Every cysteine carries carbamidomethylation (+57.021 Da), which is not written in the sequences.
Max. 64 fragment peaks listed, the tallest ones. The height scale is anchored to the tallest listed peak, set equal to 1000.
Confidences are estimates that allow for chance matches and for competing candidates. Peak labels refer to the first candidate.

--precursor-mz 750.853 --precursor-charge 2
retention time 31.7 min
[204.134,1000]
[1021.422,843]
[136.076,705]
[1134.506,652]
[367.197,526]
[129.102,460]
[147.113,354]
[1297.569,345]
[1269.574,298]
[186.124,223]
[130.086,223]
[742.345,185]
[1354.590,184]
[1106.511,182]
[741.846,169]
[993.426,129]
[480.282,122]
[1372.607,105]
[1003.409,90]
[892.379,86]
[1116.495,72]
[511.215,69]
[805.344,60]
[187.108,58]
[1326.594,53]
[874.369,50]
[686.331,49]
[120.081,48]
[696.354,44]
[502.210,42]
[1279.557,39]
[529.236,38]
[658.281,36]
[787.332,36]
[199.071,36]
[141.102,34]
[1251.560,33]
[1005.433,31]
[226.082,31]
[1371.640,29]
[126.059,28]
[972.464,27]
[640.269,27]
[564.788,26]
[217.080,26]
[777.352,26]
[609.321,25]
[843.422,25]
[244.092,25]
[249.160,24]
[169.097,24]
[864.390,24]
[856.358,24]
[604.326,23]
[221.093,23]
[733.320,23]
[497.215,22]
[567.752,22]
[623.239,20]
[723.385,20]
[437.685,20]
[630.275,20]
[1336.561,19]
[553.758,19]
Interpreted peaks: 147.113 (y(1)), 204.134 (y(2)), 367.197 (y(3)), 480.282 (y(4)), 609.321 (y(5)), 696.354 (y(6)), 843.422 (y(7)), 972.464 (y(8)), 564.788 (y(9)++), 1371.640 (y(11)), 686.331 (y(11)++), 244.092 (b(2)), 529.236 (b(4)), 658.281 (b(5)), 805.344 (b(6)), 892.379 (b(7)), 1021.422 (b(8)), 511.215 (b(8)++), 1134.506 (b(9)), 567.752 (b(9)++), 1297.569 (b(10)), 1354.590 (b(11)), 129.102 (y(1)-H2O), 130.086 (y(1)-NH3), 186.124 (y(2)-H2O), 187.108 (y(2)-NH3), 226.082 (b(2)-H2O), 640.269 (b(5)-H2O), 787.332 (b(6)-H2O), 874.369 (b(7)-H2O), 437.685 (b(7)-H2O++), 1003.409 (b(8)-H2O), 502.210 (b(8)-H2O++), 1116.495 (b(9)-H2O), 1279.557 (b(10)-H2O), 777.352 (a(6)), 993.426 (a(8)), 1106.511 (a(9)), 1269.574 (a(10)), 1326.594 (a(11)), 741.846 (precursor-H2O++), 742.345 (precursor-NH3++), 199.071 (internal SE-H2O), 217.080 (internal SE), 221.093 (internal YG), 120.081 (immonium F), 136.076 (immonium Y)
Peptide call: ENEREFSELYGK, near certain, 99%
Modified residues: none
Formula: C65H97N17O24
Theoretical neutral mass: 1499.6892 Da
Explained intensity: 94%
Bond coverage: 11 of 11
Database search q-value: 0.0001
Measured neutral mass: 1499.691 Da
Order taken from the database: none

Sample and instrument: The sample: organism: Metallosphaera javensis; material: whole cells; treatment: none (host monoculture). Proteins were subjected to digestion with trypsin. Which instrument and fragmentation? Orbitrap Exploris 480 and HCD.